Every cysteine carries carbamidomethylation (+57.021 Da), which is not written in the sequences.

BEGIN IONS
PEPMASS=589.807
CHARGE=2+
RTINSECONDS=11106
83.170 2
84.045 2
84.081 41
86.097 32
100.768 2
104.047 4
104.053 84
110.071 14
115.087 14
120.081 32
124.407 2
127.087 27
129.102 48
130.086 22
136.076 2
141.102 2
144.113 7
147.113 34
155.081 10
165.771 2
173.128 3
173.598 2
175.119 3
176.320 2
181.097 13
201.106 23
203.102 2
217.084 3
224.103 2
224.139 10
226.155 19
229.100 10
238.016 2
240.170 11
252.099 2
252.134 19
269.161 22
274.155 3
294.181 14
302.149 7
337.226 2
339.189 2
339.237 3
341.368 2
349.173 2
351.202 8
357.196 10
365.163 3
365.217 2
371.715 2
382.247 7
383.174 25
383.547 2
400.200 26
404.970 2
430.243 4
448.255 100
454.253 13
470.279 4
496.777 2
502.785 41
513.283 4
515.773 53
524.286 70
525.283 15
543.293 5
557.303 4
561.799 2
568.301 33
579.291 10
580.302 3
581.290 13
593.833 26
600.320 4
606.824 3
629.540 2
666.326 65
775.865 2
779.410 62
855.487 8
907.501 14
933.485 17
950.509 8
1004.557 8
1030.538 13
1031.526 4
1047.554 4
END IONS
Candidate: [+43.0058]-MPKISMPGFK - 99%
PTMs: carbamylation on the N-terminus; Explained intensity: 63%; Bond coverage: 9 of 9; Protein match: Neuroblast differentiation-associated protein AHNAK (AHNAK, Q09666)
Peak identities: y1 +K 147.113; y2 +F 294.181; y3 +G 351.202; y4 +P 448.255; y5 +M 579.291; y6 +S 666.326; y7 +I 779.410; y8 +K 907.501; y8++ 454.253; y9 +P 1004.557; y9++ 502.785; b3 +[+43.0058]-MPK 400.200; b4 +I 513.283; b5 +S 600.320; y1-H2O 129.102; y1-NH3 130.086; y4-H2O 430.243; b3-NH3 383.174; precursor-NH3++ 581.290; internal PG-CO 127.087; internal PG 155.081; internal MP-CO 201.106; internal PK 226.155; internal MP 229.100; internal PGF 302.149; internal PKI 339.237; immonium K-NH3 84.081; immonium L/I 86.097; immonium M 104.053; immonium F 120.081

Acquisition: Organism of origin: Homo sapiens. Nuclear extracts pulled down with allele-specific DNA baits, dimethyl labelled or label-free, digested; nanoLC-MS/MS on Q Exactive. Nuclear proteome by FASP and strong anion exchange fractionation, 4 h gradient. Experimental condition: strain: LoVo. The enzyme used for digestion was trypsin. How were the ions fragmented? By HCD.